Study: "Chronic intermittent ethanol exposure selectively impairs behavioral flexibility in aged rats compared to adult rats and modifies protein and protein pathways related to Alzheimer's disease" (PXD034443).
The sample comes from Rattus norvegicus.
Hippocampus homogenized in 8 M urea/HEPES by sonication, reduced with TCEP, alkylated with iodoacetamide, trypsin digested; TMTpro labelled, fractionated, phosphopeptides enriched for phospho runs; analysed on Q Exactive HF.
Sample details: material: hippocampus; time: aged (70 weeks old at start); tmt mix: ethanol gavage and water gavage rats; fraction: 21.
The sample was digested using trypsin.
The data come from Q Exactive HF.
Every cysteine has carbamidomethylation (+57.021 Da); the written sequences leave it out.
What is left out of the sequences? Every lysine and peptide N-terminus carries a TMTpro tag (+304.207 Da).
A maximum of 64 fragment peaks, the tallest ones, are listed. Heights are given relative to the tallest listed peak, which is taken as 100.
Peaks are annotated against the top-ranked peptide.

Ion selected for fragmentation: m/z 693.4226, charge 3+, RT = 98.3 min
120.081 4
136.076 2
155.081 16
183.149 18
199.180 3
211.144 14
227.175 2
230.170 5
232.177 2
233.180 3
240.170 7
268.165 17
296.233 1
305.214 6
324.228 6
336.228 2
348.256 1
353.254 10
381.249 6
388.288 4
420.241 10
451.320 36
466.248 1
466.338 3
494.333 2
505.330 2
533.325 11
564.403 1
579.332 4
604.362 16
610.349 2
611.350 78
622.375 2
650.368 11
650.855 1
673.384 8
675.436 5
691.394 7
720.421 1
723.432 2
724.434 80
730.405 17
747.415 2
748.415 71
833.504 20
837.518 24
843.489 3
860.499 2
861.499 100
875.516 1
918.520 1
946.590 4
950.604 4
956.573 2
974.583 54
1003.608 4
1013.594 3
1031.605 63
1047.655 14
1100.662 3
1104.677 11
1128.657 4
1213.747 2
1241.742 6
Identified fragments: 451.320 -> y1+; 611.350 -> y2+; 724.434 -> y3+; 837.518 -> y4+; 950.604 -> y5+; 1047.655 -> y6+; 1104.677 -> y7+; 420.241 -> b1+; 533.325 -> b2+; 604.362 -> b3+; 691.394 -> b4+; 748.415 -> b5+; 861.499 -> b6+; 974.583 -> b7+; 1031.605 -> b8+; 1128.657 -> b9+; 1241.742 -> b10+; 673.384 -> b4-H2O+; 730.405 -> b5-H2O+; 843.489 -> b6-H2O+; 956.573 -> b7-H2O+; 1013.594 -> b8-H2O+; 505.330 -> a2+; 720.421 -> a5+; 833.504 -> a6+; 946.590 -> a7+; 1003.608 -> a8+; 1100.662 -> a9+; 1213.747 -> a10+; 155.081 -> GP internal; 183.149 -> PL-CO internal; 199.180 -> LI-CO internal; 211.144 -> PL internal; 227.175 -> LI internal; 268.165 -> IGP internal; 324.228 -> PLI internal; 381.249 -> LIGP internal; 305.214 -> intact tag
Putative peptide: DIASGLIGPLILCK [secure, 99%]
Mods: only the fixed ones; Share of listed intensity explained: 90%; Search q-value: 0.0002; Protein: Ceruloplasmin (Cp, P13635); Neutral mass: 2077.246 Da; Residues whose order the peaks leave open: none